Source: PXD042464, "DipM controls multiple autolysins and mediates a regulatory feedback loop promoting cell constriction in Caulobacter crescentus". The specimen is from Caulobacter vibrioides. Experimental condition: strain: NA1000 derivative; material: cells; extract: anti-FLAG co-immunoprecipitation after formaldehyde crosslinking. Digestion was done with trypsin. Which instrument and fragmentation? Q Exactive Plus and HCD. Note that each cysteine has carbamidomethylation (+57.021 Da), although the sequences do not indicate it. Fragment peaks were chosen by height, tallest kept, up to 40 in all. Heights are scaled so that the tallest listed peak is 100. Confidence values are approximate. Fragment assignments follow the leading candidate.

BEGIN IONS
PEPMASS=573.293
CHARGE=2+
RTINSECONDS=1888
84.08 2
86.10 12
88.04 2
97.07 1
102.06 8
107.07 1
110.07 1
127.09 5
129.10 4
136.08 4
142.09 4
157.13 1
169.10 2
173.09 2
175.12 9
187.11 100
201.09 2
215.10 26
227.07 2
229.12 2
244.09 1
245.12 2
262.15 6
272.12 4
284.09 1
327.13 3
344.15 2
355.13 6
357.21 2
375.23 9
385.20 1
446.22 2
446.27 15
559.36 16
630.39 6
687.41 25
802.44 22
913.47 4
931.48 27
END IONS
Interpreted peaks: a2 (187.11); y9 (931.48); b2 (215.10); y7 (687.41); y8 (802.44); y5 (559.36); y4 (446.27); imm L/I (86.10); y1 (175.12); y3 (375.23); imm E (102.06); y6 (630.39); y2 (262.15); y9-H2O (913.47); a1 (88.04); internal-VE (229.12); b3 (344.15); y2-NH3 (245.12); internal-DGA (244.09)
Possible peptides:
- DVEDGALALSR	99%
PTMs: none
Bonds covered: 9 of 10
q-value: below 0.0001
Taxon: Caulobacter vibrioides
Neutral mass: 1144.571 Da
Residues whose order the peaks leave open: D1-V2